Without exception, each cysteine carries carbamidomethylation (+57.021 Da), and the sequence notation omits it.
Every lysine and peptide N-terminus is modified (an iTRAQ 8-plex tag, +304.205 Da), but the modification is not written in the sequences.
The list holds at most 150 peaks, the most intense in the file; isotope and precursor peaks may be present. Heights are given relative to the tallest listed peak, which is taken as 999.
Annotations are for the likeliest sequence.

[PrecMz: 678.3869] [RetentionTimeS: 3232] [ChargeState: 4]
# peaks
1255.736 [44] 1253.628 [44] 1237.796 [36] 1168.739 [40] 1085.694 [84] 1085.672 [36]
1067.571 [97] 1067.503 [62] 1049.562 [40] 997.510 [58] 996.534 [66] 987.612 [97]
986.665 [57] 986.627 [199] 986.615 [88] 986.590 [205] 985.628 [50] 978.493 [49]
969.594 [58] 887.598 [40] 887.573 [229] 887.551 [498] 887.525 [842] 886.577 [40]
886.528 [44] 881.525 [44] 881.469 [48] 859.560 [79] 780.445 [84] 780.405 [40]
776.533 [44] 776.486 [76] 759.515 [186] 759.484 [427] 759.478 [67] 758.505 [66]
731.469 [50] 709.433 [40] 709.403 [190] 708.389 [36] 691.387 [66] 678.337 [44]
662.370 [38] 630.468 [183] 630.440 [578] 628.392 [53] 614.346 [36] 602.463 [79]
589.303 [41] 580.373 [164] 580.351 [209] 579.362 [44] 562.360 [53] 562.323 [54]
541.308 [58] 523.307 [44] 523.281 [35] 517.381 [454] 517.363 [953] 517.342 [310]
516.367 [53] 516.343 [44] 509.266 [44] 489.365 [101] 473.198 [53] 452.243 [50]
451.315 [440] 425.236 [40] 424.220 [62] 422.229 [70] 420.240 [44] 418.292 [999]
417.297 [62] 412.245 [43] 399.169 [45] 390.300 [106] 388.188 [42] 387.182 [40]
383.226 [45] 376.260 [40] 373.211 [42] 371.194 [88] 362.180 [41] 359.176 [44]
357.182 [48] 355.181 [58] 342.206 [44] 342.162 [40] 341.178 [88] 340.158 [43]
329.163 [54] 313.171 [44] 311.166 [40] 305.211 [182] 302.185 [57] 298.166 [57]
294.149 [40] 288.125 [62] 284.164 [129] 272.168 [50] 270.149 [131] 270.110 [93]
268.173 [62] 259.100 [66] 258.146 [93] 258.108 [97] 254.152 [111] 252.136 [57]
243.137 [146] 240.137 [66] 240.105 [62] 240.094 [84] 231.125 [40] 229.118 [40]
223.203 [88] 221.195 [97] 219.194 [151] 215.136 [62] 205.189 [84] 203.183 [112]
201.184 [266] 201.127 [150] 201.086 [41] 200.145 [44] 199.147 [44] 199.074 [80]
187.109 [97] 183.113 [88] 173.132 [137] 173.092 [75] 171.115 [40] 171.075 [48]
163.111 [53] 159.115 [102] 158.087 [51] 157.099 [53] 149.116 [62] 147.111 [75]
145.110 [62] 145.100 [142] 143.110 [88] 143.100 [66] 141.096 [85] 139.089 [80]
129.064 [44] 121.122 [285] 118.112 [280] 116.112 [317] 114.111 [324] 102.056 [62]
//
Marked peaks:
* 102.056 = E immonium
* 114.111 = reporter ion
* 116.112 = reporter ion
* 118.112 = reporter ion
* 121.122 = reporter ion
* 258.146 = int ASV
* 305.211 = cleaved tag
* 371.194 = int LEQ
* 390.300 = a1
* 418.292 = b1
* 451.315 = y1
* 489.365 = a2
* 517.363 = b2
* 562.360 = y2-H2O
* 580.351 = y2
* 602.463 = a3
* 630.440 = b3
* 691.387 = y3-H2O
* 709.403 = y3
* 759.484 = b4
* 780.445 = y4
* 881.469 = y5
* 887.551 = b5
* 969.594 = b6-NH3
* 978.493 = y6-H2O
* 986.615 = b6
* 987.612 = b6 isotope
* 996.534 = y6
* 1067.571 = y7
* 1085.694 = b7
* 1168.739 = b8-H2O
* 1253.628 = y9
* 1255.736 = b9-H2O
Peptide call: LVLEQVVTSIASVADTAEEK
Confidence: 0.99
Runners-up: -
Modifications: only the fixed ones | Monoisotopic mass: 2709.5262 Da | Matched intensity: 42% | From protein: Importin N-terminal domain-containing protein (IPO5, A0ABI7YHW3) | Organism: Felis catus | Measured neutral mass: 2709.518 Da | Residues whose order the peaks leave open: T8-A11, S12-V13

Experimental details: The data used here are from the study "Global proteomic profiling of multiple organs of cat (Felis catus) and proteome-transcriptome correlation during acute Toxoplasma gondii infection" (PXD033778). Species: Felis catus. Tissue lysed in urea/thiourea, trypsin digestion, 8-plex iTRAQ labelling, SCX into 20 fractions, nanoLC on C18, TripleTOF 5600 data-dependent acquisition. Sample details: time: 7 days post-infection. Digestion: trypsin. Tandem mass spectra were obtained on TripleTOF 5600.